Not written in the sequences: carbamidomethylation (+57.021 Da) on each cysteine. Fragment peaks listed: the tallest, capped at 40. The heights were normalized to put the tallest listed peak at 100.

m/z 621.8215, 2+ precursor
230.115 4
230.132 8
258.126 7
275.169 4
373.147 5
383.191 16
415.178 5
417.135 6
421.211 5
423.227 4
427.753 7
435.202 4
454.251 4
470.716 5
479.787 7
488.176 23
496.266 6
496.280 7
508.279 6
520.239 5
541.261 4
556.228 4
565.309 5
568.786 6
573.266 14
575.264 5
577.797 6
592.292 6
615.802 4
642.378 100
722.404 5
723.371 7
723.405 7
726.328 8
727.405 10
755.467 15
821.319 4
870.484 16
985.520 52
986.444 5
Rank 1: AWDDIPVDAIK
Confidence: probable
Chemical formula: C57H87N13O18
Share of listed intensity explained: 62%
Bond coverage: 4 of 10
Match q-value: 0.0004
From protein: Protein PDC2 (PDC2, P32896)
Residues: 393-403
Taxon: Saccharomyces cerevisiae
Precursor neutral mass: 1241.628 Da
Residues whose order the peaks leave open: A1-W2, P6-K11
Matched peaks:
  642.378 y6
  755.467 y7
  870.484 y8
  985.520 y9
  258.126 b2
  373.147 b3
  488.176 b4
  577.797 y10-NH3 2+
  230.132 a2
  383.191 PVDA internal
  417.135 WDD internal
  496.280 PVDAI internal

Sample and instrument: The specimen is from Saccharomyces cerevisiae. The sample: strain: BY4741; material: isolated vacuoles; genotype: vps35 deletion; time: stationary phase. Enzyme: trypsin.